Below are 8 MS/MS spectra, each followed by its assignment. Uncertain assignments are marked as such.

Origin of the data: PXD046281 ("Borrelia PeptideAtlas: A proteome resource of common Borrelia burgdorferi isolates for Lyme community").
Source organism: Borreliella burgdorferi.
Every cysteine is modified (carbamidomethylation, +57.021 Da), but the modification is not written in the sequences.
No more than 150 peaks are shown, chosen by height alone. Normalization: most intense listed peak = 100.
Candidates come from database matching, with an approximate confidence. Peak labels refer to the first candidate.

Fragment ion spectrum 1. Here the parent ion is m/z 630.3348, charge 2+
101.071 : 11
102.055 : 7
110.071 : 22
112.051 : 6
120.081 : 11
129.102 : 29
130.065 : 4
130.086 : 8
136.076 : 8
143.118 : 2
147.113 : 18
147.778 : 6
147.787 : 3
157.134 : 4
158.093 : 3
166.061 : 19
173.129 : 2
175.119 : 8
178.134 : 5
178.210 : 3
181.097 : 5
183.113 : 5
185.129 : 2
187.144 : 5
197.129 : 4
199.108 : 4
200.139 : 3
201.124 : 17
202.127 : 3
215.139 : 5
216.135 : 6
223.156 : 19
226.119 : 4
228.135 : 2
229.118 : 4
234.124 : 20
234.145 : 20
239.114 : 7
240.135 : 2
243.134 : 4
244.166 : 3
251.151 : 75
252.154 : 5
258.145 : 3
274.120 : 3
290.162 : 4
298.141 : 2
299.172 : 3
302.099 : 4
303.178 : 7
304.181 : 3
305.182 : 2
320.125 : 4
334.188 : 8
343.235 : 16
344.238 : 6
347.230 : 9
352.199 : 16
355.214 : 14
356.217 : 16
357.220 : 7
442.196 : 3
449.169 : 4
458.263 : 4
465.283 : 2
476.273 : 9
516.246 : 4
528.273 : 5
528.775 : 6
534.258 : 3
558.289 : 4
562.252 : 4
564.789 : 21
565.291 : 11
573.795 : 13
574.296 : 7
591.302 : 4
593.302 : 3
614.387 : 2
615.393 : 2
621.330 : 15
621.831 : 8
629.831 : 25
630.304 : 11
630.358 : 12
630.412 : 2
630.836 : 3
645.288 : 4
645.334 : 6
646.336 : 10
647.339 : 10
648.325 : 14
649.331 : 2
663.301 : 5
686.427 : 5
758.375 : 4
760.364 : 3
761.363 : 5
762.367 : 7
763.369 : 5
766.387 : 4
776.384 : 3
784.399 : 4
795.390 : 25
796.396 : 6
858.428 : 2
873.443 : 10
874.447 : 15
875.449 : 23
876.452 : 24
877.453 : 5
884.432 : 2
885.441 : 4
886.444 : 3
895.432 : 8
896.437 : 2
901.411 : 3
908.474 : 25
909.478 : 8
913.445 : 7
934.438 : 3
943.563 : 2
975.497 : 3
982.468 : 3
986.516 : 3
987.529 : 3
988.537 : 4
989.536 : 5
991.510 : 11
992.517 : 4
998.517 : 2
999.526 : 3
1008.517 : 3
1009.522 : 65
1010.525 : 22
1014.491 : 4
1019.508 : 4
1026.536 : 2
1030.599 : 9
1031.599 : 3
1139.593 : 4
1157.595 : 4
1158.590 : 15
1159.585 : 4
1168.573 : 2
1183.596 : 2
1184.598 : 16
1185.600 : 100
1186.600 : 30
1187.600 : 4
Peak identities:
* 129.102 = y1-H2O
* 130.086 = y1-NH3
* 147.113 = y1
* 216.135 = y2-H2O
* 234.145 = y2
* 243.134 = a2
* 347.230 = y3
* 356.217 = a3
* 357.220 = a3 M+1
* 621.330 = precursor-NH3++
* 621.831 = precursor-NH3++ M+1
* 629.831 = precursor++
* 647.339 = y5
* 762.367 = y6
* 763.369 = y6 M+1
* 858.428 = y7-NH3
* 875.449 = y7
* 876.452 = y7 M+1
* 877.453 = y7 M+2
* 895.432 = b7-NH3
* 896.437 = b7-NH3 M+1
* 988.537 = y8
* 989.536 = y8 M+1
* 1008.517 = b8-NH3
* 1009.522 = b8-NH3 M+1
* 1010.525 = b8-NH3 M+2
Peptide candidates:
1. [+42.0106]-DLIIDNWISK with an M+1 precursor, low
2. [+42.0106]-DLIIDN[+0.9840]WISK, low

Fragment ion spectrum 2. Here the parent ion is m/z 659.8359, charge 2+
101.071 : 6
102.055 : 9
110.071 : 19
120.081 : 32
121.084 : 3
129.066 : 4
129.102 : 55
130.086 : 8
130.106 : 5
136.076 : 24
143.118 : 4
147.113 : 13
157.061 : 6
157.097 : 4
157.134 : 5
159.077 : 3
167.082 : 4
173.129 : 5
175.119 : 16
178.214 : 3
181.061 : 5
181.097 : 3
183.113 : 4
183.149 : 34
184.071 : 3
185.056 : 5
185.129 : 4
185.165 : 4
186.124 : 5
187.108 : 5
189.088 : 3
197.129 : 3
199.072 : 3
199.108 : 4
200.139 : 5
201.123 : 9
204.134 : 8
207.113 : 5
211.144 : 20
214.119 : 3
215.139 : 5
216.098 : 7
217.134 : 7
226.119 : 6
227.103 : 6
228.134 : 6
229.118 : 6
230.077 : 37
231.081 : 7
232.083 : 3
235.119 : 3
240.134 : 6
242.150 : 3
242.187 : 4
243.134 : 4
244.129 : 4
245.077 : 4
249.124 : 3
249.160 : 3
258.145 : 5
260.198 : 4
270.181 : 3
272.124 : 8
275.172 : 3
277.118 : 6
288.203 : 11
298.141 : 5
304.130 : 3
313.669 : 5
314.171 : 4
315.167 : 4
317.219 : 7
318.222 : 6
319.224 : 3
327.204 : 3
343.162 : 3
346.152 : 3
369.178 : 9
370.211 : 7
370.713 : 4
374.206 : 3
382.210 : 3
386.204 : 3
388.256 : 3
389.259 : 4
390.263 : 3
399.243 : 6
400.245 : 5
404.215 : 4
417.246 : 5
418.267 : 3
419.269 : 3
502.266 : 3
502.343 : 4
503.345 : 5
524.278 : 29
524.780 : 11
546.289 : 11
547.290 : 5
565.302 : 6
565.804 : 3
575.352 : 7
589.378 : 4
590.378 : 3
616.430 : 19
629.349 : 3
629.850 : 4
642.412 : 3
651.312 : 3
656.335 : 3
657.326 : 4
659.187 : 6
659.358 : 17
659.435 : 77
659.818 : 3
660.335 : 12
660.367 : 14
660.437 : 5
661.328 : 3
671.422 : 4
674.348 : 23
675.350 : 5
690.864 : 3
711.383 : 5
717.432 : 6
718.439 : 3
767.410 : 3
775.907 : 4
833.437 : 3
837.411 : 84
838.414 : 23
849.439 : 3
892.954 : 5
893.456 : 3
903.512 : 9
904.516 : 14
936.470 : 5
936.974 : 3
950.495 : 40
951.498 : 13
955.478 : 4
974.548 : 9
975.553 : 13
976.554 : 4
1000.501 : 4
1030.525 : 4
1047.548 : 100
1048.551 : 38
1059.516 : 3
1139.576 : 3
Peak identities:
* 101.071 = Imm-Q
* 102.055 = Imm-E
* 136.076 = Imm-Y
* 175.119 = y1
* 243.134 = a2
* 288.203 = y2
* 374.206 = PLY internal
* 417.246 = y3
* 502.266 = PLYQ internal
* 524.278 = y8++
* 524.780 = y8++ M+1
* 546.289 = y4
* 547.290 = y4 M+1
* 656.335 = y5-H2O
* 657.326 = y5-NH3
* 674.348 = y5
* 675.350 = y5 M+1
* 837.411 = y6
* 838.414 = y6 M+1
* 950.495 = y7
* 951.498 = y7 M+1
* 1030.525 = y8-NH3
* 1047.548 = y8
* 1048.551 = y8 M+1
Peptide candidates:
1. [+42.0106]-DIPLYQEELR with an M+1 precursor, high
Matched intensity: 35%
Bond coverage: 8 of 9

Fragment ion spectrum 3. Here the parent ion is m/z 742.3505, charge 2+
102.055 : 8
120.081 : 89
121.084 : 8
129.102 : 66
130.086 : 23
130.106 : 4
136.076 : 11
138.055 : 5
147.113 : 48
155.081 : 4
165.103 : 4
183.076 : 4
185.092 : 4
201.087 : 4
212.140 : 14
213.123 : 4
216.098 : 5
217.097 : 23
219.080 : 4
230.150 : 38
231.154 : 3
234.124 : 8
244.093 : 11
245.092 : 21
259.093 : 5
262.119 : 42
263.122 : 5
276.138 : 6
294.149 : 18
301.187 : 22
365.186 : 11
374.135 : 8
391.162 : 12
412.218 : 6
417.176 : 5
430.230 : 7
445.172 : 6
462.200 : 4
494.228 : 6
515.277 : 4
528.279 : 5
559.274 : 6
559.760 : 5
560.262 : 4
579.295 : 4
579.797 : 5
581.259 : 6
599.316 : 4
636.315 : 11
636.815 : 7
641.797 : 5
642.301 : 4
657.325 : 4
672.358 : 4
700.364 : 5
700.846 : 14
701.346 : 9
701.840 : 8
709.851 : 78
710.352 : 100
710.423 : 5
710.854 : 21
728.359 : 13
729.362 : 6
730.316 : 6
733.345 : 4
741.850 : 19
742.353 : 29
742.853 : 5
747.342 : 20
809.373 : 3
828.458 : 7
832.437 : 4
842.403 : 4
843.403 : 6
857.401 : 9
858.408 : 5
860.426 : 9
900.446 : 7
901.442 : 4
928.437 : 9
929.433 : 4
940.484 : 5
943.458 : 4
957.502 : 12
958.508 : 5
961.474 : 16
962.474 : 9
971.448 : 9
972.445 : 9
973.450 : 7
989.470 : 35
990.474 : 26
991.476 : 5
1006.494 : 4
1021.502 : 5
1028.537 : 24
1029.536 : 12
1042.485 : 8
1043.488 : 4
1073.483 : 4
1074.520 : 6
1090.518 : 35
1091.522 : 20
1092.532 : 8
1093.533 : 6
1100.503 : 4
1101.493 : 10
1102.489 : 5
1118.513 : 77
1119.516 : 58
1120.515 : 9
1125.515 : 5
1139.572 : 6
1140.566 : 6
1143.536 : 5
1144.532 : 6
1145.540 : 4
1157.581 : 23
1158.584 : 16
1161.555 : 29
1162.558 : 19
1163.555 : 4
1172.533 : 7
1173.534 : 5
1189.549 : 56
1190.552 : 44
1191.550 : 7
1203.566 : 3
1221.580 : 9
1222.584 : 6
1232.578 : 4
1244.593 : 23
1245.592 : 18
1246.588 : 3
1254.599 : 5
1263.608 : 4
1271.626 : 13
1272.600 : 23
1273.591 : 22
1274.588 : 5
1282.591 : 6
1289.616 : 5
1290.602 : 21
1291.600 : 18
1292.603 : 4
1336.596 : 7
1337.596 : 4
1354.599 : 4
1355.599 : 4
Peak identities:
* 102.055 = Imm-E
* 120.081 = Imm-F
* 121.084 = Imm-F M+1
* 129.102 = y1-H2O
* 130.086 = y1-NH3
* 130.106 = y1-H2O M+1
* 147.113 = y1
* 183.076 = EA-H2O internal
* 201.087 = EA internal
* 216.098 = NE-CO internal
* 219.080 = AM[+15.9949] internal
* 230.150 = y2-CH4SO
* 231.154 = y2-CH4SO M+1
* 234.124 = a2
* 244.093 = NE internal
* 245.092 = b2-NH3
* 259.093 = EE internal
* 262.119 = b2
* 263.122 = b2 M+1
* 276.138 = y2-H2O
* 294.149 = y2
* 301.187 = y3-CH4SO
* 365.186 = y3
* 374.135 = b3-NH3
* 391.162 = b3
* 430.230 = y4-CH4SO
* 445.172 = b4-NH3
* 462.200 = b4
* 494.228 = y4
* 528.279 = ERLE internal
* 559.274 = y5-CH4SO
* 559.760 = b9++
* 560.262 = b9++ M+1
* 672.358 = y6-CH4SO
* 709.851 = precursor-CH4SO++
* 710.352 = precursor-CH4SO++ M+1
* 710.854 = precursor-CH4SO++ M+2
* 730.316 = b6-NH3
* 741.850 = precursor++
* 742.353 = precursor++ M+1
* 742.853 = precursor++ M+2
* 747.342 = b6
* 828.458 = y7-CH4SO
* 832.437 = a7
* 843.403 = b7-NH3
* 860.426 = b7
* 957.502 = y8-CH4SO
* 958.508 = y8-CH4SO M+1
* 961.474 = a8
* 962.474 = a8 M+1
* 989.470 = b8
* 990.474 = b8 M+1
* 991.476 = b8 M+2
* 1021.502 = y8
* 1028.537 = y9-CH4SO
* 1029.536 = y9-CH4SO M+1
* 1074.520 = y9-H2O
* 1090.518 = a9
* 1091.522 = a9 M+1
* 1092.532 = a9 M+2
* 1093.533 = a9 M+3
* 1100.503 = b9-H2O
* 1101.493 = b9-NH3
* 1102.489 = b9-NH3 M+1
* 1118.513 = b9
* 1119.516 = b9 M+1
* 1120.515 = b9 M+2
* 1157.581 = y10-CH4SO
* 1158.584 = y10-CH4SO M+1
* 1161.555 = a10
* 1162.558 = a10 M+1
* 1163.555 = a10 M+2
* 1172.533 = b10-NH3
* 1173.534 = b10-NH3 M+1
* 1189.549 = b10
* 1190.552 = b10 M+1
* 1191.550 = b10 M+2
* 1203.566 = y10-H2O
* 1221.580 = y10
* 1222.584 = y10 M+1
* 1271.626 = y11-CH4SO
* 1272.600 = b11-CH4SO
* 1273.591 = b11-CH4SO M+1
* 1274.588 = b11-CH4SO M+2
* 1336.596 = b11
* 1337.596 = b11 M+1
Peptide candidates:
1. FNEAERLEEAM[+15.9949]K with an M+1 precursor, very high
Matched intensity: 77%
Bond coverage: 9 of 11

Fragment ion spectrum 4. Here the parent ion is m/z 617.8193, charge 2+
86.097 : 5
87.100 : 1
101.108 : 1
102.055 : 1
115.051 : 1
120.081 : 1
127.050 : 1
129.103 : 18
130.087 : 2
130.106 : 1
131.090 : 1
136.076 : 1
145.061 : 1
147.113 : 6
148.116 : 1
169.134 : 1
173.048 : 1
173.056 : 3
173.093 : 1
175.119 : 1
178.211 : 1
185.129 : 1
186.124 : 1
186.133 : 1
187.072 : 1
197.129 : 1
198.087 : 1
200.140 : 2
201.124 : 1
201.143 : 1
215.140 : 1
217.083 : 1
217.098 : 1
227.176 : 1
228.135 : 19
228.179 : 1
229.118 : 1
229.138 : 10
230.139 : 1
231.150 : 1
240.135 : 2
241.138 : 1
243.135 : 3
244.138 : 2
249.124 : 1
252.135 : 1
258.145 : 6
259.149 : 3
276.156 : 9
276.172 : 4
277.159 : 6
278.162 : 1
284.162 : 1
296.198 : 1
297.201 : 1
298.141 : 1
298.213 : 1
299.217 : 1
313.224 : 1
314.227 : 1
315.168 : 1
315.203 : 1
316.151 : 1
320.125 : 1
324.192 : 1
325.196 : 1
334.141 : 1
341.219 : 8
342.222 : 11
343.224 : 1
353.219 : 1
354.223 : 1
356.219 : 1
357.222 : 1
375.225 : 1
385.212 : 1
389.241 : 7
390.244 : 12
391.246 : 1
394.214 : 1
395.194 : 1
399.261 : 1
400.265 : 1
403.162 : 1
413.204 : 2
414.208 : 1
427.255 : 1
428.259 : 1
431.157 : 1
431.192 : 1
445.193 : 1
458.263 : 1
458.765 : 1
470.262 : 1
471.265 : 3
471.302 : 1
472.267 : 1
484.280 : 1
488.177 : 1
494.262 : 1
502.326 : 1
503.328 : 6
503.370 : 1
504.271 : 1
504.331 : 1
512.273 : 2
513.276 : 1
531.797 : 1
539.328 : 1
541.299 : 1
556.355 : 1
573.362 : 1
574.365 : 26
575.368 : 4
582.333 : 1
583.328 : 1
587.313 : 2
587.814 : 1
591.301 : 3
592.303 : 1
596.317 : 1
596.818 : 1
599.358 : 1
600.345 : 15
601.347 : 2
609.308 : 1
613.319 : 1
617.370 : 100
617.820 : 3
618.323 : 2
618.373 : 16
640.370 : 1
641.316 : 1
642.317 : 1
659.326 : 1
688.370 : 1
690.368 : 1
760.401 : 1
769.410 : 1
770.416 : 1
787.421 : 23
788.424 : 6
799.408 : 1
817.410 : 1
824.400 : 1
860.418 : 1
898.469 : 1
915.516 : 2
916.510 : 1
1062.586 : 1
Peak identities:
* 101.108 = Imm-K
* 102.055 = Imm-E
* 120.081 = Imm-F
* 129.103 = y1-H2O
* 130.087 = y1-NH3
* 130.106 = y1-H2O M+1
* 131.090 = y1-NH3 M+1
* 147.113 = y1
* 148.116 = y1 M+1
* 258.145 = y2-H2O
* 276.156 = y2
* 284.162 = PVS internal
* 298.141 = VSE-H2O internal
* 316.151 = VSE internal
* 375.225 = y3
* 385.212 = y7-H2O++
* 394.214 = y7++
* 413.204 = PVSE internal
* 414.208 = PVSE internal M+1
* 445.193 = SEVE internal
* 458.263 = y8++
* 458.765 = y8++ M+1
* 504.271 = y4
* 512.273 = PVSEV internal
* 513.276 = PVSEV internal M+1
* 531.797 = y9++
* 591.301 = y5
* 592.303 = y5 M+1
* 641.316 = PVSEVE internal
* 642.317 = PVSEVE internal M+1
* 690.368 = y6
* 769.410 = y7-H2O
* 770.416 = y7-H2O M+1
* 787.421 = y7
* 788.424 = y7 M+1
* 915.516 = y8
* 916.510 = y8 M+1
* 1062.586 = y9
Peptide candidates:
1. [+42.0106]-EFKPVSEVEK with an M+1 precursor, very high
Matched intensity: 23%
Bond coverage: 9 of 9

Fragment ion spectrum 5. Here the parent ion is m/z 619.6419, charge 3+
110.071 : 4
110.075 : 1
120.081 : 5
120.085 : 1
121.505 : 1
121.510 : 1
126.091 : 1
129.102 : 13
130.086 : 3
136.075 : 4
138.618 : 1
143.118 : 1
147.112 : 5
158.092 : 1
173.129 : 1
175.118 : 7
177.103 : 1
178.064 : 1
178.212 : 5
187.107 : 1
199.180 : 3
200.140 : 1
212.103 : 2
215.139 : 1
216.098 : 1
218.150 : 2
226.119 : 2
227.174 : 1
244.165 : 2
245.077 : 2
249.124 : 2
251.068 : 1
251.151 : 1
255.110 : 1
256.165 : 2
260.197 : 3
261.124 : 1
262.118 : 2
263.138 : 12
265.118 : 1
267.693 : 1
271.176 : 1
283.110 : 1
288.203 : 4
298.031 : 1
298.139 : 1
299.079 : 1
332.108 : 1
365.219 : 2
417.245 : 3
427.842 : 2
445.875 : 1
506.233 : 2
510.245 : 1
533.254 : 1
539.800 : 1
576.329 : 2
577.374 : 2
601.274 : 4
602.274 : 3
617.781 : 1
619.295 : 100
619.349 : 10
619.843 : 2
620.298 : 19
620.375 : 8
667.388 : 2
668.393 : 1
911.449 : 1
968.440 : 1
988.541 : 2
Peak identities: none
Peptide candidates: no reliable match

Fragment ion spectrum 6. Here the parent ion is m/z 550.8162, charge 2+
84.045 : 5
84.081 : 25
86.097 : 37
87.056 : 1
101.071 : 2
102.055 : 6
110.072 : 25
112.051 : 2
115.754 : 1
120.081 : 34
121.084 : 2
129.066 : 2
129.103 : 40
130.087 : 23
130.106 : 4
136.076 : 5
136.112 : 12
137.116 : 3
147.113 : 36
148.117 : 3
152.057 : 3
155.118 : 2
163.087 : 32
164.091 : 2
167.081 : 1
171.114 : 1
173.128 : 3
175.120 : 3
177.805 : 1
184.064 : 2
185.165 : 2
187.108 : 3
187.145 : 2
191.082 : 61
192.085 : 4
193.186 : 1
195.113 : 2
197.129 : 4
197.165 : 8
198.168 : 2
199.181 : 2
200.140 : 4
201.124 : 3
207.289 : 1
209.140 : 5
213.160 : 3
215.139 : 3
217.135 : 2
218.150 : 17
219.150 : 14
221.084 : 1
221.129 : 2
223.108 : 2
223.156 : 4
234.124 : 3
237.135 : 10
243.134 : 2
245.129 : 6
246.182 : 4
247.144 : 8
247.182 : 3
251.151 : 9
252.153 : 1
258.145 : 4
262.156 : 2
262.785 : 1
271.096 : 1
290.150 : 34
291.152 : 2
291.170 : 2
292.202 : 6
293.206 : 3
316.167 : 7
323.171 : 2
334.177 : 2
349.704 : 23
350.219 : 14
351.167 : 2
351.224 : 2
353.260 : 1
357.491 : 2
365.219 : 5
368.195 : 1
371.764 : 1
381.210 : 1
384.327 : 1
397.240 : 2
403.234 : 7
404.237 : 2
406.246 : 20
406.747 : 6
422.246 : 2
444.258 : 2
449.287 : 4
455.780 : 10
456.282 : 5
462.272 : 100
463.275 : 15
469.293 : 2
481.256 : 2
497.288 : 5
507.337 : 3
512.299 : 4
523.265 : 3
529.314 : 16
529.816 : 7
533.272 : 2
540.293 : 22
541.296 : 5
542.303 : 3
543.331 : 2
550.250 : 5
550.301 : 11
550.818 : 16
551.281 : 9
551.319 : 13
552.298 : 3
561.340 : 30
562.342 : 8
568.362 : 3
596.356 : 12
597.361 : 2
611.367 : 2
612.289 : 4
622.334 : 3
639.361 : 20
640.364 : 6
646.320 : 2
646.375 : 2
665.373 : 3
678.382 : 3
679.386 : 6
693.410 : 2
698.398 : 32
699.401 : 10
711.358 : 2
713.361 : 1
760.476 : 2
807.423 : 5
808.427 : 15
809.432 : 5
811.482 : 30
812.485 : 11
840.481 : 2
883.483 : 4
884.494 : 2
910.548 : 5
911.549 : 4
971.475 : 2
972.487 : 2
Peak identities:
* 84.081 = Imm-K-NH3
* 86.097 = Imm-L/I
* 110.072 = Imm-H
* 120.081 = Imm-F
* 121.084 = Imm-F M+1
* 129.103 = y1-H2O
* 130.087 = y1-NH3
* 130.106 = y1-H2O M+1
* 147.113 = y1
* 148.117 = y1 M+1
* 185.165 = VL-CO internal
* 197.129 = VP internal
* 200.140 = y2-H2O
* 201.124 = y2-NH3
* 209.140 = HV-CO internal
* 213.160 = VL internal
* 217.135 = PF-CO internal
* 218.150 = y2
* 223.156 = LH-CO internal
* 237.135 = HV internal
* 245.129 = PF internal
* 251.151 = LH internal
* 252.153 = LH internal M+1
* 316.167 = PFA internal
* 349.704 = y6++
* 350.219 = VLH internal
* 351.224 = VLH internal M+1
* 365.219 = y3
* 406.246 = y7++
* 406.747 = y7++ M+1
* 444.258 = y4-H2O
* 449.287 = VLHV internal
* 455.780 = y8++
* 456.282 = y8++ M+1
* 462.272 = y4
* 463.275 = y4 M+1
* 481.256 = HVPF internal
* 561.340 = y5
* 562.342 = y5 M+1
* 698.398 = y6
* 699.401 = y6 M+1
* 811.482 = y7
* 812.485 = y7 M+1
* 910.548 = y8
* 911.549 = y8 M+1
Peptide candidates:
1. [+42.0106]-FVLHVPFAK with an M+1 precursor, high
Matched intensity: 54%
Bond coverage: 8 of 8

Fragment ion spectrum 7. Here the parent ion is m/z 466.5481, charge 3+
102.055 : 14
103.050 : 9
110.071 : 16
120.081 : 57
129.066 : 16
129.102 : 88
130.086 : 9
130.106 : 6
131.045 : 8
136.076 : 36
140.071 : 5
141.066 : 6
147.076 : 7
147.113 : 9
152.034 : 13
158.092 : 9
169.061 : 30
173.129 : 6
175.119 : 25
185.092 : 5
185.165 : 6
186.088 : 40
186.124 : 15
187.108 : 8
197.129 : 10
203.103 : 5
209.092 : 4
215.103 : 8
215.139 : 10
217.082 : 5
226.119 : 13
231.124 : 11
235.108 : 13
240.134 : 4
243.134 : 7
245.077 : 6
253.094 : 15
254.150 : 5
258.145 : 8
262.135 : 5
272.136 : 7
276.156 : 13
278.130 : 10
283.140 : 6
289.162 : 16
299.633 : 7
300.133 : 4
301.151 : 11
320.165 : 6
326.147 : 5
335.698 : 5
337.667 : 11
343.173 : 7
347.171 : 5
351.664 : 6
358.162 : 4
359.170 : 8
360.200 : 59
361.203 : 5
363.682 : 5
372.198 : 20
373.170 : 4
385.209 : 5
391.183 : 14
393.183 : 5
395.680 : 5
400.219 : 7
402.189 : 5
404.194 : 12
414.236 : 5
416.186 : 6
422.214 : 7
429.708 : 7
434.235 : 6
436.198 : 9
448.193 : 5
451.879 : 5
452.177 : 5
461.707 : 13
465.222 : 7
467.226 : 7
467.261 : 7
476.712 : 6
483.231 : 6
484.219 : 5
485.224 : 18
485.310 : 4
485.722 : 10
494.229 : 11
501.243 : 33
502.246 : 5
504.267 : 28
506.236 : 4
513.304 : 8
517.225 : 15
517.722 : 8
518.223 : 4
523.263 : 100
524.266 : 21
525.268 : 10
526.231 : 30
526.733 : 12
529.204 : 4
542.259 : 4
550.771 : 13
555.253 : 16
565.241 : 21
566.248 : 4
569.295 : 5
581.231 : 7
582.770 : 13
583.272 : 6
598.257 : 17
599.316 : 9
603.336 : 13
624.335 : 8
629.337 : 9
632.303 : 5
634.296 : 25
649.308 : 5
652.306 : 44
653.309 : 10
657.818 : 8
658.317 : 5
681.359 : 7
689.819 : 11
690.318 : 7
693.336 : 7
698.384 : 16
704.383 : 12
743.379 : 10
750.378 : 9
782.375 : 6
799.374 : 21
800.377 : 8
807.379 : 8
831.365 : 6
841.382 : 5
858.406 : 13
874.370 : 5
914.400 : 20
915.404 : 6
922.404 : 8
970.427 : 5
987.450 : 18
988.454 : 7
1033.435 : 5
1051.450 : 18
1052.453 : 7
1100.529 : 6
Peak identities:
* 102.055 = a1
* 110.071 = Imm-H
* 120.081 = Imm-F
* 136.076 = Imm-Y
* 158.092 = y1-NH3
* 175.119 = y1
* 217.082 = b2
* 262.135 = y4++
* 272.136 = y2-NH3
* 289.162 = y2
* 343.173 = y3-NH3
* 360.200 = y3
* 361.203 = y3 M+1
* 391.183 = y6-H2O++
* 506.236 = y4-NH3
* 517.225 = y8-H2O++
* 517.722 = y8-H2O++ M+1
* 518.223 = y8-H2O++ M+2
* 523.263 = y4
* 524.266 = y4 M+1
* 525.268 = y4 M+2
* 526.231 = y8++
* 526.733 = y8++ M+1
* 529.204 = HDFE internal
* 634.296 = y5-H2O
* 652.306 = y5
* 653.309 = y5 M+1
* 799.374 = y6
* 800.377 = y6 M+1
* 914.400 = y7
* 915.404 = y7 M+1
* 1051.450 = y8
* 1052.453 = y8 M+1
Peptide candidates:
1. [+42.0106]-SSKHDFEYANR with an M+2 precursor, very high
Matched intensity: 36%
Bond coverage: 9 of 10

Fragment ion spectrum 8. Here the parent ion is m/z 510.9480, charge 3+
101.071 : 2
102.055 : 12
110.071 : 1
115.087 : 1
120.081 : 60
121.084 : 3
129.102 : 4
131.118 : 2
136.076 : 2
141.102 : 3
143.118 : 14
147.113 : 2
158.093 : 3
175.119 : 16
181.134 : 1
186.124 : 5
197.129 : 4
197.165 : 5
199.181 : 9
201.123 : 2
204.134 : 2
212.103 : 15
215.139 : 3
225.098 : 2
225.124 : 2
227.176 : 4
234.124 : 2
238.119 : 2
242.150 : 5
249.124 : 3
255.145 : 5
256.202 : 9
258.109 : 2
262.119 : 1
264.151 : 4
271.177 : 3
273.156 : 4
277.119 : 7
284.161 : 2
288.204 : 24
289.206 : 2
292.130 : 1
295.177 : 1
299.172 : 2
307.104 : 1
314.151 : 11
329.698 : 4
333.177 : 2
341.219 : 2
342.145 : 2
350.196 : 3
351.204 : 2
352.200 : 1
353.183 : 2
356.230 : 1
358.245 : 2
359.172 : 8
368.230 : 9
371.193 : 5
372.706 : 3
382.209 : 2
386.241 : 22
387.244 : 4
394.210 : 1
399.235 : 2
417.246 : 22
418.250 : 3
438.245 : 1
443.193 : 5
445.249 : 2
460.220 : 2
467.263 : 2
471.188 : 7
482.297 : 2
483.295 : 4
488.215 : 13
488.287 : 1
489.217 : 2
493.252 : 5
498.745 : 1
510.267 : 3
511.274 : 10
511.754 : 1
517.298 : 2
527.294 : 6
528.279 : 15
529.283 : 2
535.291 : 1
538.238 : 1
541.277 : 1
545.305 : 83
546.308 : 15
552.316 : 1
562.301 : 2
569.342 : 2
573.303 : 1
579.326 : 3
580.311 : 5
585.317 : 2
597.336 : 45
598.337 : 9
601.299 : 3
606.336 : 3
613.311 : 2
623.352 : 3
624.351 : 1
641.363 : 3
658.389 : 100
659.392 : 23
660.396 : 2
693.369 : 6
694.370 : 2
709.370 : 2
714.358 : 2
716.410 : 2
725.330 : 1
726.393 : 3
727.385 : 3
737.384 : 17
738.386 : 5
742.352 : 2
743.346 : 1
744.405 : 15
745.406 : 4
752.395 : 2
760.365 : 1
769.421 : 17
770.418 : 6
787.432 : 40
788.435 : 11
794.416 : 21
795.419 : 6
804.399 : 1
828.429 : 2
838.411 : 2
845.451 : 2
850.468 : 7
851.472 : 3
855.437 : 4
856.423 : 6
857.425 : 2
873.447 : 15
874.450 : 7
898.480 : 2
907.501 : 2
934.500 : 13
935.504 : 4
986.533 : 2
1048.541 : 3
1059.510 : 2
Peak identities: none
Peptide candidates: no confident match